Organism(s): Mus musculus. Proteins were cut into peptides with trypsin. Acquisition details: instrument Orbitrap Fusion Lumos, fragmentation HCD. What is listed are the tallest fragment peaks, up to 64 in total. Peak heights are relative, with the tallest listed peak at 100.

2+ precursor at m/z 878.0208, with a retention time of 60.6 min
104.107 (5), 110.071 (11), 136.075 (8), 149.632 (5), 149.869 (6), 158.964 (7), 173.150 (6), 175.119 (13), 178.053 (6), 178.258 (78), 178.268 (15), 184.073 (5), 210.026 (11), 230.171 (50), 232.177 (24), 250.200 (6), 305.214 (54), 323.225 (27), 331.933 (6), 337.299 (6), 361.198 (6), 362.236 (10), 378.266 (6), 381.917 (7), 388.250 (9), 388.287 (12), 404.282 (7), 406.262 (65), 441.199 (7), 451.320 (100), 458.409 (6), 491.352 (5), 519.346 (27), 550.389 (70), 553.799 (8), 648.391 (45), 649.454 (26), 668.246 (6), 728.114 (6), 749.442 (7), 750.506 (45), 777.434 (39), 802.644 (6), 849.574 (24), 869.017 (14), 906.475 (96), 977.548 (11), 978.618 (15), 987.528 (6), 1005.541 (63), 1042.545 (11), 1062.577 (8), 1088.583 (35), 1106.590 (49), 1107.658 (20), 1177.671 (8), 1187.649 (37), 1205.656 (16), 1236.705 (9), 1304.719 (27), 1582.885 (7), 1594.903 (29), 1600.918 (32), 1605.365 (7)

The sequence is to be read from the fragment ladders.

Taking the precursor at m/z 878.0208 with its charge of 2+, we get a neutral mass of 1754.027 Da.

With water plus a proton (19.018) as the starting point, the y ladder from the C-terminus reads:
y1 451.320: +432.302 = K(+304.21)
y2 550.389: +99.069 = V
y3 649.454: +99.065 = V
y4 750.506: +101.052 = T
y5 849.574: +99.068 = V
y6 978.618: +129.044 = E
y7 1107.658: +129.040 = E
y8 1236.705: +129.047 = E
Last y ion to whole peptide (MH+): 518.33 = maybe L/I + T, after taking off the terminal +304.21; order not shown

b series | from N-terminus | start H+ (1.007):
b1 406.262: +405.255 = T with the terminal +304.21
b2 519.346: +113.084 = L/I
b3 648.391: +129.045 = E
b4 777.434: +129.043 = E
b5 906.475: +129.041 = E
b6 1005.541: +99.066 = V
b7 1106.590: +101.049 = T
b8 1205.656: +99.066 = V
b9 1304.719: +99.063 = V
Difference between MH+ less water and the last b ion: 432.30 = K(+304.21)

The match is the peptide [+304.2071]-TLEEEVTVVK[+304.2071]. Its calculated mass is 1754.032 Da. The ladders do not distinguish L from I.

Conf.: 90%
Peak identities: {"451.320": "y1", "906.475": "b5", "550.389": "y2", "406.262": "b1", "1005.541": "b6", "305.214": "cleaved tag", "1106.590": "b7", "648.391": "b3", "750.506": "y4", "777.434": "b4", "1187.649": "b8-H2O", "1088.583": "b7-H2O", "1304.719": "b9", "519.346": "b2", "649.454": "y3", "849.574": "y5", "1107.658": "y7", "1205.656": "b8", "978.618": "y6", "869.017": "prec-H2O²⁺", "977.548": "a6", "1236.705": "y8", "1177.671": "a8", "749.442": "a4", "378.266": "a1", "987.528": "b6-H2O", "491.352": "a2"}